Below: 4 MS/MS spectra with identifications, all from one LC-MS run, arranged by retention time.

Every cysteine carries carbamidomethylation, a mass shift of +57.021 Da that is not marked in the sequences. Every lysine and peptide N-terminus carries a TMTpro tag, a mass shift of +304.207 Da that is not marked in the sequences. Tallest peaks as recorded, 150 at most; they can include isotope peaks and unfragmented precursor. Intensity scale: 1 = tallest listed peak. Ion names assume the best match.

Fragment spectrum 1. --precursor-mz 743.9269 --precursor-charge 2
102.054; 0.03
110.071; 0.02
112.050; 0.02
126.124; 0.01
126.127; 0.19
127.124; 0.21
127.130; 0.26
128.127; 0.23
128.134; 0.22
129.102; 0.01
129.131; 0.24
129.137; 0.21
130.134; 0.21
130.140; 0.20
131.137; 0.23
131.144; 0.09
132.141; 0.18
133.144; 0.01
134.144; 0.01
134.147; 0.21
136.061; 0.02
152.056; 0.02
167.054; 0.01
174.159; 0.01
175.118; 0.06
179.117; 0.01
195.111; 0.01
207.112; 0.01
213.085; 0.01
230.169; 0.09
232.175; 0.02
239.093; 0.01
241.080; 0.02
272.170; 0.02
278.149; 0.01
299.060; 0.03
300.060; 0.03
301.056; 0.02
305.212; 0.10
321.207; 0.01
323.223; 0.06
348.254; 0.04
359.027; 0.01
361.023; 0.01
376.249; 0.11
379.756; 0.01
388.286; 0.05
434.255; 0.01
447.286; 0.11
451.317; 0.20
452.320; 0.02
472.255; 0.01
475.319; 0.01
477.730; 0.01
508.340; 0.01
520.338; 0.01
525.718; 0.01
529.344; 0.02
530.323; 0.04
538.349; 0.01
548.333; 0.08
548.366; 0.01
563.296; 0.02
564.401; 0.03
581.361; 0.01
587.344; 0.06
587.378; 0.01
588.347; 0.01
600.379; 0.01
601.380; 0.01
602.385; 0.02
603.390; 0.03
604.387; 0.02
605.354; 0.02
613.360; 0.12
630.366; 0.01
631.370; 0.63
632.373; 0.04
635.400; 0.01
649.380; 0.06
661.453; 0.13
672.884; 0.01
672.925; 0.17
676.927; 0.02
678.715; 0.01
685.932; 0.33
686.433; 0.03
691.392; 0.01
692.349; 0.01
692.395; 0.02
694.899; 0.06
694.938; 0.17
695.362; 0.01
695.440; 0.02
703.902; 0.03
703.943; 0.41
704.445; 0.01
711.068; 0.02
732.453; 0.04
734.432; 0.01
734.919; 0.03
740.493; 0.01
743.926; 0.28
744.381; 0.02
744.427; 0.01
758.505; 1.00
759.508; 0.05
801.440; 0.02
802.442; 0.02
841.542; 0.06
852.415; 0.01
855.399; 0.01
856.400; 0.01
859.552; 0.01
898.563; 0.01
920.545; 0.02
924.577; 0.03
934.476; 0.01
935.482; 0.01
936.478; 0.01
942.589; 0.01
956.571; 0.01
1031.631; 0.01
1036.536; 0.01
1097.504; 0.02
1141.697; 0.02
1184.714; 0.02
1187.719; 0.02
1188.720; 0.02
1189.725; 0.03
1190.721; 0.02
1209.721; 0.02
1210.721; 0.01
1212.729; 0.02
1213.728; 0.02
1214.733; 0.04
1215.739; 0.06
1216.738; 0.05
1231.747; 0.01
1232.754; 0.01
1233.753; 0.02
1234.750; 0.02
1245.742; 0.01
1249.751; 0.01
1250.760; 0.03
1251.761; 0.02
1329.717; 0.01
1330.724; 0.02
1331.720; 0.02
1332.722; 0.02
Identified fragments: y1 +K 451.317 | y2 +I 564.401 | y3 +P 661.453 | y4 +P 758.505 | y4++ 379.756 | b1 +A 376.249 | b2 +A 447.286 | b3 +T 548.333 | b7 1036.536 | y4-H2O 740.493 | y5-H3PO4 841.542 | y6-H3PO4 942.589 | b3-H2O 530.323 | b4-H3PO4 631.370 | a1 348.254 | a3 520.338 | p-H3PO4++ 694.938 | p-H2O++ 734.919 | p++ 743.926 | internal-PP 195.111 | tag ion 305.212 | reporter 126.124 | reporter 126.127 | reporter 127.124 | reporter 127.130 | reporter 128.127 | reporter 128.134 | reporter 129.131 | reporter 129.137 | reporter 130.134 | reporter 130.140 | reporter 131.137 | reporter 131.144 | reporter 132.141 | reporter 133.144 | reporter 134.144 | reporter 134.147 | y1 M+1 452.320 | b4-H3PO4 M+1 632.373 | p-H3PO4++ M+1 695.440 | p++ M+1 744.427 | y4 M+1 759.508
Match: AATT(ph)PPIK
How sure: 98%
PTMs: phosphorylation on T4
Elemental formula: C52[13C]14H114N11[15N]4O20P
Observed mass: 1485.839 Da

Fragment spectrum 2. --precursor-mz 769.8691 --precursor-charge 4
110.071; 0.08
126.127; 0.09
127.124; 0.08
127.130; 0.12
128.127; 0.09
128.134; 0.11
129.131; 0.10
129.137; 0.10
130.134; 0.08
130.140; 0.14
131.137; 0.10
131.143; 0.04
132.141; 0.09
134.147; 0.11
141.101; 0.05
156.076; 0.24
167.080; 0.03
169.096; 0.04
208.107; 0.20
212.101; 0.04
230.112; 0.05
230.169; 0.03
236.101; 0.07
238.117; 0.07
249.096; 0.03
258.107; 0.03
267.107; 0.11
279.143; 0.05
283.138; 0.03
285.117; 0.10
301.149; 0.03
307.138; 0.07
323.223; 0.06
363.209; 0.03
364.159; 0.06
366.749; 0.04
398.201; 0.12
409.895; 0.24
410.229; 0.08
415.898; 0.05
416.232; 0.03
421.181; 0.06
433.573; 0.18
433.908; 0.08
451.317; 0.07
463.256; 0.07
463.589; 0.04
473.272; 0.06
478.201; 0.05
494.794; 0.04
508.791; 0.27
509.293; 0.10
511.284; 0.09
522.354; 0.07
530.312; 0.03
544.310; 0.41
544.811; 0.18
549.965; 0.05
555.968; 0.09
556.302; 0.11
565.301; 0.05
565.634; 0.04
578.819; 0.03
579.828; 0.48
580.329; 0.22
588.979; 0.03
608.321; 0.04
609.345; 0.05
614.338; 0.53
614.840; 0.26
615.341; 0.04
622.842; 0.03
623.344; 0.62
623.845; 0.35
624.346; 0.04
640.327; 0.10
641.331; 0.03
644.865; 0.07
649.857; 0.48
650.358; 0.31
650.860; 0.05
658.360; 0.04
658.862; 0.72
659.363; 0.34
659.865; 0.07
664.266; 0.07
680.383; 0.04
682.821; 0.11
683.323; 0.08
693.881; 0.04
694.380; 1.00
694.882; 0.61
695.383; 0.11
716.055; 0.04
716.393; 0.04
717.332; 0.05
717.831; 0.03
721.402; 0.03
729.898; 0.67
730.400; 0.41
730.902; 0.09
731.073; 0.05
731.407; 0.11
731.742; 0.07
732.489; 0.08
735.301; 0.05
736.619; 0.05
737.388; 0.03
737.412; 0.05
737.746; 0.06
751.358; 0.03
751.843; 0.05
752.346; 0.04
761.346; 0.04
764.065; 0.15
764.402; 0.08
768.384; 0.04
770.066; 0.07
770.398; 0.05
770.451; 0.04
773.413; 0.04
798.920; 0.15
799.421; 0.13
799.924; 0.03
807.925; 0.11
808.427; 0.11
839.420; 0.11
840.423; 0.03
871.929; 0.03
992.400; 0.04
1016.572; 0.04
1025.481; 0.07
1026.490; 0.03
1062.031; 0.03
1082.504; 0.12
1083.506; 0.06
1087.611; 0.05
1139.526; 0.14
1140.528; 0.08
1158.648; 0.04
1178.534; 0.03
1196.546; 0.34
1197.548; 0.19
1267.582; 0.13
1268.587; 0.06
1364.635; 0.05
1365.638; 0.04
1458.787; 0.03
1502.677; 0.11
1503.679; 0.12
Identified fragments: y1 +H 156.076 | y2 +E 285.117 | y3 +L 398.201 | y4 +L 511.284 | y5 +E 640.327 | y7 +AQ 839.420 | y9 +GE 1025.481 | y10 +G 1082.504 | y11 +G 1139.526 | y12 +G 1196.546 | y13 +A 1267.582 | y14 +P 1364.635 | y14++ 682.821 | b7++ 473.272 | b8 +A 1016.572 | b8++ 508.791 | b9 +A 1087.611 | b9++ 544.310 | b10 +A 1158.648 | b10++ 579.828 | b11++ +S 623.344 | b12++ +A 658.862 | b13++ +A 694.380 | b14 +A 1458.787 | b14++ 729.898 | b15++ +S 773.413 | y2-H2O 267.107 | y6-NH3 751.358 | y12-H2O 1178.534 | y15-H3PO4++ 717.332 | b11-H2O++ 614.338 | b12-H2O++ 649.857 | b16-H3PO4++ 807.925 | internal-PA-CO 141.101 | internal-PA 169.096 | internal-AAS-H2O 212.101 | internal-AAS 230.112 | internal-QE 258.107 | internal-PAGG 283.138 | internal-SAAA 301.149 | imm(H) 110.071 | reporter 126.127 | reporter 127.124 | reporter 127.130 | reporter 128.127 | reporter 128.134 | reporter 129.131 | reporter 129.137 | reporter 130.134 | reporter 130.140 | reporter 131.137 | reporter 131.143 | reporter 132.141 | reporter 134.147 | b8++ M+1 509.293 | b9++ M+1 544.811 | b10++ M+1 580.329 | b11-H2O++ M+1 614.840 | b11-H2O++ M+2 615.341 | b11++ M+1 623.845 | b11++ M+2 624.346 | y5 M+1 641.331 | b12-H2O++ M+1 650.358 | b12-H2O++ M+2 650.860 | b12++ M+1 659.363 | b12++ M+2 659.865 | y14++ M+1 683.323 | b13++ M+1 694.882 | b13++ M+2 695.383 | y15-H3PO4++ M+1 717.831 | b14++ M+1 730.400 | b14++ M+2 730.902 | b14++ M+3 731.407 | b16-H3PO4++ M+1 808.427 | y7 M+1 840.423 | y9 M+1 1026.490 | y10 M+1 1083.506 | y11 M+1 1140.528 | y12 M+1 1197.548 | y13 M+1 1268.587 | y14 M+1 1365.638
Match: RPAASSAAAASAAASS(ph)PAGGGGEAQELLEH
How sure: 98%
PTMs: phosphorylation on S16
Elemental formula: C118[13C]7H204N37[15N]2O49P
Observed mass: 3075.447 Da

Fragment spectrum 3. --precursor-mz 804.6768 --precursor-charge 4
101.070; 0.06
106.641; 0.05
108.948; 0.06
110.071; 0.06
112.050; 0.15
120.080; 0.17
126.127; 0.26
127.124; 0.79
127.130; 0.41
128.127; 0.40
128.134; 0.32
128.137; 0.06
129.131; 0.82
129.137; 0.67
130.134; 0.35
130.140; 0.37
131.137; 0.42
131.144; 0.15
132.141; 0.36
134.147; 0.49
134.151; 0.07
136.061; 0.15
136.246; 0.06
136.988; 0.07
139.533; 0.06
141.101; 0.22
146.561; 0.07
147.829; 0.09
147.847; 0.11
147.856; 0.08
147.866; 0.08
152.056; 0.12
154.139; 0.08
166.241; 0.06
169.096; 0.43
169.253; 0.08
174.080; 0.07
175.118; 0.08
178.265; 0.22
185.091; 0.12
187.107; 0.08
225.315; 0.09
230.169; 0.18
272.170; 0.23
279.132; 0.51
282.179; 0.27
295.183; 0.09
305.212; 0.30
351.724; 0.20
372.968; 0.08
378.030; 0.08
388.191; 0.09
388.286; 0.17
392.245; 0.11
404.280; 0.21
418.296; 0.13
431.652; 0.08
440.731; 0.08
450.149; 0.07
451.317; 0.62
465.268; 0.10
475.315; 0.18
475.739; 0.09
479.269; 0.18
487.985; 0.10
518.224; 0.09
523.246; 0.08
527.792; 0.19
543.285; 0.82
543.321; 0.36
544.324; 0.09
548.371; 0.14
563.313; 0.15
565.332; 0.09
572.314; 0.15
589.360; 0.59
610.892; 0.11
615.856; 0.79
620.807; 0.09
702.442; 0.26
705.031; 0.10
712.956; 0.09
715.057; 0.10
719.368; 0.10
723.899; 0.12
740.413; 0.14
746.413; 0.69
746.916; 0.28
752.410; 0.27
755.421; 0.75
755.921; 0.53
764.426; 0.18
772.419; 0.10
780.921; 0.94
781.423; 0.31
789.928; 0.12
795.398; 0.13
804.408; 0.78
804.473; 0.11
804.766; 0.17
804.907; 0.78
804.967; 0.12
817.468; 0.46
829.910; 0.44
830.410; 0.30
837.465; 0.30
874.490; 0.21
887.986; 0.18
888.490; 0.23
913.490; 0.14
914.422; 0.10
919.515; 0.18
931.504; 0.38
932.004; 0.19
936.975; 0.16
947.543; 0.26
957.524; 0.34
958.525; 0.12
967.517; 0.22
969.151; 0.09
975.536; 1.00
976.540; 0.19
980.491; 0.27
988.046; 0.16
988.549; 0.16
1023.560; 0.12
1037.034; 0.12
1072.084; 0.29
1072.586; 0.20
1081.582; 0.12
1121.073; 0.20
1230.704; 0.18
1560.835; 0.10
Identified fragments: y1 +R 175.118 | y2 +P 272.170 | y5 +PSS 543.285 | y9 1230.704 | y9++ 615.856 | y13++ 829.910 | y15++ +TL 936.975 | y16++ +S 980.491 | y17++ +L 1037.034 | y19++ +PA 1121.073 | b2 +GL 475.315 | b3 +N 589.360 | b4 +L 702.442 | b5 +D 817.468 | b6 +G 874.490 | b7 +T 975.536 | y11-H3PO4++ 723.899 | y12-H3PO4++ 752.410 | y13-H3PO4 1560.835 | y13-H3PO4++ 780.921 | y14-H3PO4++ 837.465 | y15-H3PO4++ 887.986 | y16-H3PO4++ 931.504 | y17-H3PO4++ 988.046 | y18-H3PO4++ 1023.560 | y19-H3PO4++ 1072.084 | b7-H2O 957.524 | a7 947.543 | internal-PA-CO 141.101 | internal-PA 169.096 | internal-PS 185.091 | internal-PAL 282.179 | imm(F) 120.080 | tag ion 305.212 | reporter 126.127 | reporter 127.124 | reporter 127.130 | reporter 128.127 | reporter 128.134 | reporter 128.137 | reporter 129.131 | reporter 129.137 | reporter 130.134 | reporter 130.140 | reporter 131.137 | reporter 131.144 | reporter 132.141 | reporter 134.147 | reporter 134.151 | y13-H3PO4++ M+1 781.423 | y13++ M+1 830.410 | y15-H3PO4++ M+1 888.490 | y16-H3PO4++ M+1 932.004 | b7-H2O M+1 958.525 | b7 M+1 976.540 | y17-H3PO4++ M+1 988.549 | y19-H3PO4++ M+1 1072.586
Match: GLNLDGTPALSTLGGFS(ph)PASKPSSPR
How sure: 95%
PTMs: phosphorylation on S17
Elemental formula: C126[13C]14H230N33[15N]4O46P
Observed mass: 3214.678 Da

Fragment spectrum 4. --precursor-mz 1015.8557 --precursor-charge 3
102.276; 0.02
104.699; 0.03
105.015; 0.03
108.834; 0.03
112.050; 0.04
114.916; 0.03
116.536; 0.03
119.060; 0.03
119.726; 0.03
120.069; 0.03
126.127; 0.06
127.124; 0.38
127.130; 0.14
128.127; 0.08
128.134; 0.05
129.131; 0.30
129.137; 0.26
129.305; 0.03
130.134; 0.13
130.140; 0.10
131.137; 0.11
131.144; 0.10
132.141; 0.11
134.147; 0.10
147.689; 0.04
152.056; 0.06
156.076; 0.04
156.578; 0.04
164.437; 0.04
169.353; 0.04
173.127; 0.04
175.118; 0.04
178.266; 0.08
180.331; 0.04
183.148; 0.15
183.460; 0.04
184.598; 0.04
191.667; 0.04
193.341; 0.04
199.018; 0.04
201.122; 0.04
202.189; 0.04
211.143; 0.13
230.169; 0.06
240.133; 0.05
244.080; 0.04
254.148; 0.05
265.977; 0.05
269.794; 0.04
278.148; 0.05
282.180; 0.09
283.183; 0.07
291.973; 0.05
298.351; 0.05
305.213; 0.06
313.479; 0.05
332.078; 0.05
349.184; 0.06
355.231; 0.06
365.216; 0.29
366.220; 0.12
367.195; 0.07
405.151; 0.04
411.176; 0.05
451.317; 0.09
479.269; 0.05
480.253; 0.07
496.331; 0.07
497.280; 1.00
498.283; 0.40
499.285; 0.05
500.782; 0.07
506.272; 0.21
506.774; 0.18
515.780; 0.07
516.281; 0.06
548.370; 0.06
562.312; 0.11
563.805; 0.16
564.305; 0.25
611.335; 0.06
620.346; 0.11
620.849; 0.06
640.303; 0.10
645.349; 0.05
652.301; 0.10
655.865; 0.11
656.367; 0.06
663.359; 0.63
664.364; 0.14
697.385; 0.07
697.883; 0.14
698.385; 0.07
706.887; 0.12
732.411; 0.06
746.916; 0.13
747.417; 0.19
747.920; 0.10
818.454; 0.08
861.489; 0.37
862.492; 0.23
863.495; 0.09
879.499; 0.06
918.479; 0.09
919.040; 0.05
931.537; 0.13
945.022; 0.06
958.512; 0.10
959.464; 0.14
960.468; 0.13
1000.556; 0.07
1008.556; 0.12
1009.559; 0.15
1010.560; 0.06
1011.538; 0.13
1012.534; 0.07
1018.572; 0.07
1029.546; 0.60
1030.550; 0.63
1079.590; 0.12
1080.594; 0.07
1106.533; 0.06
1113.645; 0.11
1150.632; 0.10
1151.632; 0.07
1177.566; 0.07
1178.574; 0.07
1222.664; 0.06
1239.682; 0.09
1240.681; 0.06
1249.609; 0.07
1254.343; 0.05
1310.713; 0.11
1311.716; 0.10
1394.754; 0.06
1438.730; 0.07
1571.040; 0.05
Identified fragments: y1 +R 175.118 | y4 +PPQ 497.280 | y8 959.464 | y9 +F 1106.533 | y10 +A 1177.566 | b2 +QE 562.312 | b3 +T 663.359 | b6 +PPT 958.512 | b7 +A 1029.546 | b9 +PI 1239.682 | b10 +A 1310.713 | y4-H2O 479.269 | y4-NH3 480.253 | y8-H3PO4 861.489 | y9-H3PO4 1008.556 | y10-H3PO4 1079.590 | y11-H3PO4 1150.632 | y12-H3PO4++ 611.335 | b3-H2O 645.349 | b7-H2O 1011.538 | b9-NH3 1222.664 | internal-API 282.180 | internal-PPTA 367.195 | tag ion 305.213 | reporter 126.127 | reporter 127.124 | reporter 127.130 | reporter 128.127 | reporter 128.134 | reporter 129.131 | reporter 129.137 | reporter 130.134 | reporter 130.140 | reporter 131.137 | reporter 131.144 | reporter 132.141 | reporter 134.147 | y4 M+1 498.283 | y4 M+2 499.285 | b3 M+1 664.364 | y8-H3PO4 M+1 862.492 | y8-H3PO4 M+2 863.495 | y8 M+1 960.468 | y9-H3PO4 M+1 1009.559 | y9-H3PO4 M+2 1010.560 | b7-H2O M+1 1012.534 | b7 M+1 1030.550 | y10-H3PO4 M+1 1080.594 | y11-H3PO4 M+1 1151.632 | y10 M+1 1178.574 | b9 M+1 1240.681 | b10 M+1 1311.716
Match: QETPPTAPIATVESAAAFPLAT(ph)PPQR
How sure: 95%
PTMs: phosphorylation on T22
Elemental formula: C127[13C]7H215N32[15N]2O44P
Observed mass: 3044.545 Da

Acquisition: Conditions of this sample: fraction: 1. The digesting enzyme was trypsin. Fragmentation | HCD.